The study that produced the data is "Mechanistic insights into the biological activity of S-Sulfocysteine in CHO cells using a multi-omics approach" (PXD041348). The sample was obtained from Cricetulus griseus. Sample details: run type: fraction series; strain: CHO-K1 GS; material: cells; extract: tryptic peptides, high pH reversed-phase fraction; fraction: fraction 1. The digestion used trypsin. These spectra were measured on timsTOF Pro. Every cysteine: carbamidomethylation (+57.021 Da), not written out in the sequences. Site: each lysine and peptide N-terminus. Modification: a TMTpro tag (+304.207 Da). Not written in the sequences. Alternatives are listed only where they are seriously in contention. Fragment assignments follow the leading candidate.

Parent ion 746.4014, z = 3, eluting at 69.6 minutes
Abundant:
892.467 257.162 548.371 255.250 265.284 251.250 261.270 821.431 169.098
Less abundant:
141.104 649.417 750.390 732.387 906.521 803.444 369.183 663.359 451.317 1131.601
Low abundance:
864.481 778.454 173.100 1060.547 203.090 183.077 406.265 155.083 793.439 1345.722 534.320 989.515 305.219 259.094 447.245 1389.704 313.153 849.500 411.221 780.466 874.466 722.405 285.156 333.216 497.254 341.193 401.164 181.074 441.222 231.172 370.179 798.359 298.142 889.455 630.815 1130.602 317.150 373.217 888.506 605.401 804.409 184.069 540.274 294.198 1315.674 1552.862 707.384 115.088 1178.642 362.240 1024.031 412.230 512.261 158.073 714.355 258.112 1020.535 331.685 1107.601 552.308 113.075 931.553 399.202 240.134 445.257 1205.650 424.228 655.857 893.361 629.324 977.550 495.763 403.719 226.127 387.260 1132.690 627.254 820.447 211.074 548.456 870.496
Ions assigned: {"892.467": "b6", "548.371": "y2", "821.431": "b5", "649.417": "y3", "750.390": "b4", "732.387": "b4-H2O", "906.521": "y6", "663.359": "b3", "451.317": "y1", "1131.601": "b9", "778.454": "y4", "1060.547": "b8", "406.265": "b1", "793.439": "a5", "1345.722": "y11", "534.320": "b2", "989.515": "b7", "849.500": "y5", "874.466": "b6-H2O", "888.506": "y6-H2O", "804.409": "b5-NH3", "240.134": "AAP internal", "445.257": "y6-NH3^2", "977.550": "y7"}
Candidates:
* TQESAAPAAEAGAETPK, firm
Chemical formula: C83[13C]14H159N21[15N]4O34
Monoisotopic mass: 2236.1832 Da
Matched intensity: 40%
Backbone bonds with an ion: 16 of 16